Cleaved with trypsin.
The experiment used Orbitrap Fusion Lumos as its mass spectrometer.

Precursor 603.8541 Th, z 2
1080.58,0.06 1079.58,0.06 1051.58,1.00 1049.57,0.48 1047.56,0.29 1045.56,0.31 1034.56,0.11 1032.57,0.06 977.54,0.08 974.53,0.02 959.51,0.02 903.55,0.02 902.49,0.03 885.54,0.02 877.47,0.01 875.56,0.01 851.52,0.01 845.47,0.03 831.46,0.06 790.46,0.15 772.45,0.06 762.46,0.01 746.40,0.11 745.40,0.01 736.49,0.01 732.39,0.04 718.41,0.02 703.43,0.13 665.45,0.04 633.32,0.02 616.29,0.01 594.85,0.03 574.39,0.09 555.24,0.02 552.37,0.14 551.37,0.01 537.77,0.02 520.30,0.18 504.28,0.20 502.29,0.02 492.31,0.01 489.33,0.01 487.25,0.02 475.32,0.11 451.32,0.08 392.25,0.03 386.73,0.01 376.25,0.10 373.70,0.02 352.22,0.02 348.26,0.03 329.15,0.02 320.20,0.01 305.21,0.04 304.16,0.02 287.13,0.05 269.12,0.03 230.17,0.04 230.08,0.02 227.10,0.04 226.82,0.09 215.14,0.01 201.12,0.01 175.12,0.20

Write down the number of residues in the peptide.
8 residues long.

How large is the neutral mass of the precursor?
1205.694 Da, i.e. (m/z − 1.00728) × 2.

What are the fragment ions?
175.12 = y1, 287.13 = y2-NH3, 304.16 = y2, 305.21 = tag ion, 348.26 = a1, 376.25 = b1, 475.32 = b2, 487.25 = y4-NH3, 504.28 = y4, 574.39 = b3, 594.85 = precursor-H2O++, 616.29 = y5-NH3, 633.32 = y5, 703.43 = b4, 732.39 = y6, 762.46 = a5, 772.45 = b5-H2O, 790.46 = b5, 831.46 = y7, 875.56 = a6, 885.54 = b6-H2O, 903.55 = b6

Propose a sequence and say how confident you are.
[TMTpro]-AVVESIQ[Deamidated]R - 0.99

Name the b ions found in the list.
b1, b2, b3, b4, b5 and b6.

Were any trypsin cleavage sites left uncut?
No, none.